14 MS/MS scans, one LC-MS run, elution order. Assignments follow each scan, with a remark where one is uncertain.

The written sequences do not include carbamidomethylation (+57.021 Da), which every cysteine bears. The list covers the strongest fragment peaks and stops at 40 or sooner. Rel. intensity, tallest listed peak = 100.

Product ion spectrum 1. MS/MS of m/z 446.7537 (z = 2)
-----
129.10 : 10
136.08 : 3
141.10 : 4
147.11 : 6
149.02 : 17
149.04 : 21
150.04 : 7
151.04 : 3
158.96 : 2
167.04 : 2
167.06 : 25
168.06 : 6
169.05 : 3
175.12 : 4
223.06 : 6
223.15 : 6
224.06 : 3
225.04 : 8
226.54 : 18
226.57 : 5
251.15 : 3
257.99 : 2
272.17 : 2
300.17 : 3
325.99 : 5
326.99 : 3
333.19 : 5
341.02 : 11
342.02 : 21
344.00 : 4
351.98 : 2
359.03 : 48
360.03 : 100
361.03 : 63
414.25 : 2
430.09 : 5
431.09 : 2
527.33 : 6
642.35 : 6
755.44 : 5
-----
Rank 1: HLDLPAAR
How sure: 90%
Other possibilities: none
Mods: none
Identified fragments: y1 175.12, a2 223.15, b2 251.15, y4 414.25, y5 527.33, y6 642.35, y7 755.44

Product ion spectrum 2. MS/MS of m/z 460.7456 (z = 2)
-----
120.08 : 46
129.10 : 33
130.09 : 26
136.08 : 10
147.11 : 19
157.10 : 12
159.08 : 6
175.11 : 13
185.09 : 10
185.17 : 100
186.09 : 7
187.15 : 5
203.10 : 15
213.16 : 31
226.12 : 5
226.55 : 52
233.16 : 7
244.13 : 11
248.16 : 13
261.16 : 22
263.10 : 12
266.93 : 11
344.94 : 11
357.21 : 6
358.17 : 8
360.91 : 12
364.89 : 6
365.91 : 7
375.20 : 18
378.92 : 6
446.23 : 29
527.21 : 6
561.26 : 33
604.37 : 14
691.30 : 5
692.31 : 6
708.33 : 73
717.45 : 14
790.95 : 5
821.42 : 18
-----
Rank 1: VLFDANNK
How sure: 99%
Other possibilities: none
Mods: none
Identified fragments: F immonium 120.08, y1-H2O 129.10, y1-NH3 130.09, y1 147.11, a2 185.17, int AN 186.09, b2 213.16, y2-NH3 244.13, y2 261.16, int FD 263.10, y3-NH3 358.17, y3 375.20, y4 446.23, y5 561.26, y6-NH3 691.30, y6 708.33, y7 821.42

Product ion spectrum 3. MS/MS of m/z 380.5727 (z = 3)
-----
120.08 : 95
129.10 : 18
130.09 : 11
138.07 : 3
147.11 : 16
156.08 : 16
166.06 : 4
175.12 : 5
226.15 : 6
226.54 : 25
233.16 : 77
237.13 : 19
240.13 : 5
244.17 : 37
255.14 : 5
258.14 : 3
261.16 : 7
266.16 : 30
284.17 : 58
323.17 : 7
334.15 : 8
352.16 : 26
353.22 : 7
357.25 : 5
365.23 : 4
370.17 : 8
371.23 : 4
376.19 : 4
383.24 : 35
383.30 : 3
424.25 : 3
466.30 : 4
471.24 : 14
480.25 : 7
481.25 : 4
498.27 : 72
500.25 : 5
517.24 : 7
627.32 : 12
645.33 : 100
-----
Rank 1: EKIIAEVIPK
How sure: 90%
Other possibilities: none
Mods: none
Identified fragments: y1-H2O 129.10, y1-NH3 130.09, y1 147.11, y2-H2O 226.15, b2-H2O 240.13, y2 244.17, b2 258.14, b3-H2O 353.22, y3 357.25, b3 371.23, b4-H2O 466.30

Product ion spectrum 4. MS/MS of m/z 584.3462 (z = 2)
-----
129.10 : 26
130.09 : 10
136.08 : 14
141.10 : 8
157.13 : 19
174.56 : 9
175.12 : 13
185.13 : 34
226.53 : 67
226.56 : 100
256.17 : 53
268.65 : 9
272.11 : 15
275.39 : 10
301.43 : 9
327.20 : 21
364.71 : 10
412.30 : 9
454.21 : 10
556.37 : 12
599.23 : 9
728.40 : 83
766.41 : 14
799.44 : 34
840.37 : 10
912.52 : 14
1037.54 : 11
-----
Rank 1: LAALAPTAVANR
How sure: 90%
Other possibilities: none
Mods: none
Identified fragments: a2 157.13, y1 175.12, b2 185.13, b3 256.17, int AALA 327.20, y7²⁺ 364.71, y7 728.40, y8 799.44, y9 912.52

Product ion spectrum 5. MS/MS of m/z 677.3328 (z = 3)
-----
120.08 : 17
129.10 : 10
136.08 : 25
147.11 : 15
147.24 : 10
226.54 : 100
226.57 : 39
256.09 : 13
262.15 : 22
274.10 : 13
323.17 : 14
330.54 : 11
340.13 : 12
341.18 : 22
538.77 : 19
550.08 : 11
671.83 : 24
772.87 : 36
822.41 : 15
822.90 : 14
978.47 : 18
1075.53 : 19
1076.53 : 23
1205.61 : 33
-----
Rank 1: EGSLVSDHPDTVDRDFLK
How sure: 90%
Other possibilities: none
Mods: none
Identified fragments: F immonium 120.08, y1-H2O 129.10, y1 147.11, b3-H2O 256.09, b3 274.10, int SDH 340.13, y13²⁺ 772.87, y14²⁺ 822.41, y10 1205.61

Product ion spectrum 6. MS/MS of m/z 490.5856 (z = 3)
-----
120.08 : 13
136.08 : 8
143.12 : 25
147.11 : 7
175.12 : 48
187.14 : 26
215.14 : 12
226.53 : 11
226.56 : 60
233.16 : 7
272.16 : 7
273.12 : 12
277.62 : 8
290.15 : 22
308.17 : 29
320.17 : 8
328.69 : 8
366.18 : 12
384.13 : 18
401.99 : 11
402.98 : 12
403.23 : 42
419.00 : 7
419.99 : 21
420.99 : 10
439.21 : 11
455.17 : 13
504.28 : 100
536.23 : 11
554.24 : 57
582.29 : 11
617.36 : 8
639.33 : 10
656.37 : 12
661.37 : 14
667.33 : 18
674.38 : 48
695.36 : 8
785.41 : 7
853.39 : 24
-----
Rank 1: VAHMDIEGLTLDR
How sure: 99%
Other possibilities: none
Mods: none
Identified fragments: a2 143.12, y1 175.12, int LT-CO 187.14, int LT 215.14, int GLT 272.16, y2-NH3 273.12, b5²⁺ 277.62, y2 290.15, b3 308.17, y6-H2O²⁺ 328.69, int HMD 384.13, y3 403.23, b4 439.21, int AHMD 455.17, y4 504.28, b5-H2O 536.23, b5 554.24, y5 617.36, a6 639.33, y6-H2O 656.37, b6 667.33, y6 674.38, y7-H2O 785.41, b8 853.39

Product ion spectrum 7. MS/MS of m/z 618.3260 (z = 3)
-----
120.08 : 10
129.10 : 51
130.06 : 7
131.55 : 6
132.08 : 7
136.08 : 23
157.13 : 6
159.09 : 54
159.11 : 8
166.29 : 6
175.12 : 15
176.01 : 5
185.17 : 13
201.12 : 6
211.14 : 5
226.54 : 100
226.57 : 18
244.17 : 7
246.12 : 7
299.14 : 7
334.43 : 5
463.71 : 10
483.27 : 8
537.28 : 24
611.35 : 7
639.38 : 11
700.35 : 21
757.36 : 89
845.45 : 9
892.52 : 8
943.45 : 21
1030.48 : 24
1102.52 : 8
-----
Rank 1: VLKPGGSLASWGYSQFR
How sure: 90%
Other possibilities: none
Mods: none
Identified fragments: F immonium 120.08, Y immonium 136.08, W immonium 159.09, y1 175.12, a2 185.17, int SL 201.12, b4-NH3²⁺ 211.14, int PGGS 299.14, y7-NH3²⁺ 463.71, y4 537.28, b7 639.38, y5 700.35, y6 757.36, b10-H2O 892.52, y7 943.45, y8 1030.48

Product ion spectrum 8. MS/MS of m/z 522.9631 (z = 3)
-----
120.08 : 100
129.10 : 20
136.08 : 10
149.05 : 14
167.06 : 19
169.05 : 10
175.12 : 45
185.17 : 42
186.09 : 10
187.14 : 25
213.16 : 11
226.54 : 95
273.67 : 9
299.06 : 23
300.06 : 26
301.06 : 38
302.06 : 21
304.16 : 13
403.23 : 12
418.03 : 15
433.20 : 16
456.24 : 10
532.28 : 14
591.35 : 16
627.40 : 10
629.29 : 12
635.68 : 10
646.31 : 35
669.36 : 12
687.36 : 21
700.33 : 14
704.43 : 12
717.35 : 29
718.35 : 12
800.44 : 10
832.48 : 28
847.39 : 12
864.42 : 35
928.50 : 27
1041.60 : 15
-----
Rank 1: VIQNAIQIFHIDR
How sure: 99%
Other possibilities: none
Mods: none
Identified fragments: F immonium 120.08, y1 175.12, a2 185.17, b2 213.16, y3 403.23, y7-NH3²⁺ 456.24, y5 687.36, y6 800.44, y7 928.50
Probably co-isolated: TKFTLIFANVEER, charge 3, m/z 523.29; its peaks: y2 304.16, y3 433.20, y4 532.28, b5 591.35, y5 646.31, y6 717.35, y7 864.42

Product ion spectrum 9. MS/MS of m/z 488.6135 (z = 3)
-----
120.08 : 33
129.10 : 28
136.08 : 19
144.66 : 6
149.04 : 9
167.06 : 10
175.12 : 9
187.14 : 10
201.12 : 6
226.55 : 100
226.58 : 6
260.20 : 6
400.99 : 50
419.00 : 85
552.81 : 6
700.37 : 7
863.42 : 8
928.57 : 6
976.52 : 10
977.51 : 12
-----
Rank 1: IVFKLYDDVVPR
How sure: 90%
Other possibilities: none
Mods: none
Identified fragments: F immonium 120.08, Y immonium 136.08, y1 175.12, y9²⁺ 552.81, y6 700.37, y7 863.42, y8 976.52, b8-NH3 977.51

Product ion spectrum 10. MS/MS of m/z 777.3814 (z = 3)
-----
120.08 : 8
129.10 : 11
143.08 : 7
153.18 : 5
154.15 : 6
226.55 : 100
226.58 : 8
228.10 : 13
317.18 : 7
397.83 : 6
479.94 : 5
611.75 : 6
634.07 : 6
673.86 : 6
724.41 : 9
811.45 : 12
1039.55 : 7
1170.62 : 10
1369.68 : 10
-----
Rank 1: STGVSDVSDIAQMDLSANAAHLK
How sure: 60%
Other possibilities: none
Identified fragments: y1-H2O 129.10, b3-H2O 228.10, y7 724.41, y8 811.45, y10 1039.55, y13 1369.68

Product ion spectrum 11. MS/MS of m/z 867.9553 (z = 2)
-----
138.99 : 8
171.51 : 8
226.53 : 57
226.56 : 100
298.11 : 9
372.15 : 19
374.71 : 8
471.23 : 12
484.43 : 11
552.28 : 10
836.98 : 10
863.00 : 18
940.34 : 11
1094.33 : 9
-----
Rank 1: NEGAVISASGALINFSGK
How sure: 60%
Other possibilities: none
Identified fragments: b4 372.15, b5 471.23, y5 552.28

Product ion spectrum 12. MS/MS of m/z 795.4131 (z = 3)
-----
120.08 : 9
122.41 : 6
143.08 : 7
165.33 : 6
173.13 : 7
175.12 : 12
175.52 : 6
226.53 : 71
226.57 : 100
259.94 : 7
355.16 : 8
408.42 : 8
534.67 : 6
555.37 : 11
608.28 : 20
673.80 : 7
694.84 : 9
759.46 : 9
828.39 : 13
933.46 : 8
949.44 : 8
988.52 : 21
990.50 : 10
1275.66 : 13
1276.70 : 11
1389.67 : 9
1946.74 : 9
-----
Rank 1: QQAAATEQPALSTVDNGFPVLAR
How sure: 90%
Other possibilities: none
Mods: none
Identified fragments: F immonium 120.08, y1 175.12, int EQP 355.16, y5 555.37, y7 759.46, b8 828.39, y9 988.52, y12 1275.66

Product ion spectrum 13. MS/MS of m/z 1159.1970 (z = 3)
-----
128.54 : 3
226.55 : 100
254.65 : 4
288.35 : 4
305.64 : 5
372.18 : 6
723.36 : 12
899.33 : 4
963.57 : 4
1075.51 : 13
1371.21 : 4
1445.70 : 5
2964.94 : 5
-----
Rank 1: EIEMFGSDFSGFKPEAEEPPAGSVTETSSSTPK
How sure: 60%
Other possibilities: none
Identified fragments: b3 372.18, y15²⁺ 723.36, y15 1445.70

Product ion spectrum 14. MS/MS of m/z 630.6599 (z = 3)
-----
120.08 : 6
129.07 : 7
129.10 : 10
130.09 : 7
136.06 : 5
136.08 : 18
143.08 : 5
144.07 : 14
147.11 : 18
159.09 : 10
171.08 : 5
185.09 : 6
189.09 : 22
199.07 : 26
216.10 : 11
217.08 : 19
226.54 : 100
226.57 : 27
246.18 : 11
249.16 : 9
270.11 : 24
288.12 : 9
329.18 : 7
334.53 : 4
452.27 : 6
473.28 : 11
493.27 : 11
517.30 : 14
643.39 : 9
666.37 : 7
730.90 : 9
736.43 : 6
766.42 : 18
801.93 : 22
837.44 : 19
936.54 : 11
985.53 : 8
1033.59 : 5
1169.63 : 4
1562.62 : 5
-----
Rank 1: DTAAAEIDRVLTECVVK
How sure: 90%
Other possibilities: none
Mods: only the fixed ones
Identified fragments: y1-H2O 129.10, y1-NH3 130.09, y1 147.11, a2 189.09, b2-H2O 199.07, b2 217.08, y2 246.18, b3-H2O 270.11, b3 288.12, y11²⁺ 666.37, y12²⁺ 730.90, y13²⁺ 766.42, y14²⁺ 801.93, y15²⁺ 837.44

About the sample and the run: Derived from Fomitopsis pinicola. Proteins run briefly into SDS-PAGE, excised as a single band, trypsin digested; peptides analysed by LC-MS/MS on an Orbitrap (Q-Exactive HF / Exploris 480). Digest: trypsin. The peptides were measured on Orbitrap Exploris 480.